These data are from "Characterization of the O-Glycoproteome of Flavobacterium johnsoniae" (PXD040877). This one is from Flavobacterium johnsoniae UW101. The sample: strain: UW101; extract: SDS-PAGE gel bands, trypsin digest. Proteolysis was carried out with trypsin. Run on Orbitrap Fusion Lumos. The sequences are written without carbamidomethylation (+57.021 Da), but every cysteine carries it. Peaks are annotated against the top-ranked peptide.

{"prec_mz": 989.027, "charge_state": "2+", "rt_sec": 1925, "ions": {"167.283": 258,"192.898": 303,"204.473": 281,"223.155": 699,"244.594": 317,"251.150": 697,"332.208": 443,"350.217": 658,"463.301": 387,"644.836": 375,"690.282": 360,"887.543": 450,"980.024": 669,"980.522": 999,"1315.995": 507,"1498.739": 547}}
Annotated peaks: 887.543 y8 | 644.836 y12^2+ | 251.150 b2 | 350.217 b3 | 463.301 b4 | 332.208 b3-H2O | 223.155 a2 | 980.024 precursor-H2O^2+ | 980.522 precursor-NH3^2+
Shortlist: {"HIVLPEGNDDRIITAASR": 0.90}
Modifications: none
Protein match: Phosphate acetyltransferase (Fjoh_3529, A5FE25)
Residues whose order the peaks leave open: H1-I2, P5-E6, G7-D10, R11-R18